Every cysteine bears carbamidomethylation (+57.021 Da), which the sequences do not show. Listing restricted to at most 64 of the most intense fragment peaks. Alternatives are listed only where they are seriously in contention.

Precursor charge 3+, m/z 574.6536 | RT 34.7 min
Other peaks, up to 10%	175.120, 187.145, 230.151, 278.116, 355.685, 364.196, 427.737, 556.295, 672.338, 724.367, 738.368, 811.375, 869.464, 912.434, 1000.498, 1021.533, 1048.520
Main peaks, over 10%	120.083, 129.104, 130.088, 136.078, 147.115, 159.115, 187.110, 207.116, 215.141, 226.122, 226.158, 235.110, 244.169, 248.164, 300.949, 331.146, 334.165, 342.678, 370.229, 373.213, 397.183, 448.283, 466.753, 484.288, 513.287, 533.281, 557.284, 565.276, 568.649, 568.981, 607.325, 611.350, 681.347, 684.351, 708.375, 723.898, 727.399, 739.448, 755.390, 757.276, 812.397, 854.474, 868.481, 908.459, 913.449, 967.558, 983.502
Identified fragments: y1 at 147.115; y2 at 248.164; y4 at 448.283; y5 at 611.350; y6 at 739.448; y6(2+) at 370.229; y7 at 854.474; y7(2+) at 427.737; y8 at 967.558; y8(2+) at 484.288; b4 at 513.287; b6 at 684.351; b6(2+) at 342.678; b7 at 755.390; b8 at 868.481; b9 at 983.502; b10(2+) at 556.295; b12(2+) at 681.347; y1-H2O at 129.104; y1-NH3 at 130.088; y2-H2O at 230.151; b6-NH3(2+) at 334.165; b7-NH3 at 738.368; b12-H2O(2+) at 672.338; a7 at 727.399; p-H2O(3+) at 568.649; p-NH3(3+) at 568.981; internal IT-CO at 187.145; internal IT at 215.141; imm Y at 136.078
First choice: IRQDNGALDKYSITK
Conf.: 0.99
Formula: C74H124N22O25 | Matched intensity: 55% | Bonds covered: 10 of 14 | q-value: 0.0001 | From protein: DNA-directed RNA polymerase subunit beta (rpoB, A0AAW9JRT0) | Residues: 699-713 | Protein's organism: Carnobacterium maltaromaticum | Precursor neutral mass: 1720.939 Da | Residues whose order the peaks leave open: I1-D4, N5-G6

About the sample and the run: Experimental condition: material: bacterial cells; medium: meat simulation medium; time: exponential growth phase. Enzyme: trypsin. Measured on Q Exactive HF-X (HCD).